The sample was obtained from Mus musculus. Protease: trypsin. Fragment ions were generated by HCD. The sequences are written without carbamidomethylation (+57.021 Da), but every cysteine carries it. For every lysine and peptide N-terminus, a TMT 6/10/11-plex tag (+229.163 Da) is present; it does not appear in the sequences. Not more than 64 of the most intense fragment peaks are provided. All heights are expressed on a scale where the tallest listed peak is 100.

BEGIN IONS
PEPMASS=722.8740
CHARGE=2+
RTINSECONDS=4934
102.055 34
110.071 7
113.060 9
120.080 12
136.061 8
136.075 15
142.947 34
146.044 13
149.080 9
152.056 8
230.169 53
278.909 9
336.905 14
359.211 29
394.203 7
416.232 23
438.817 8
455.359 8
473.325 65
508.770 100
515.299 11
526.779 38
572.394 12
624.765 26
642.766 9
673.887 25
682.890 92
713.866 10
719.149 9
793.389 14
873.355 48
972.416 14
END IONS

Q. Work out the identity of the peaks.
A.
473.325  y2
230.169  cleaved tag
873.355  b5
102.055  E immonium
359.211  b1
673.887  parent-H3PO4(2+)
416.232  b2
136.075  Y immonium
972.416  b6
572.394  y3
515.299  b3
713.866  parent-H2O(2+)

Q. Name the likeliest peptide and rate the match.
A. EGVY[Phospho]DVPK
Reliability: very high

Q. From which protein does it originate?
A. Disabled homolog 1 (Dab1, P97318), residues 229 to 236.

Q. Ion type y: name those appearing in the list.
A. y2 and y3.

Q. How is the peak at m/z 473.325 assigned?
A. The peak at m/z 473.325 comes from y2, that is, the last 2 residues (PK), charge 1+.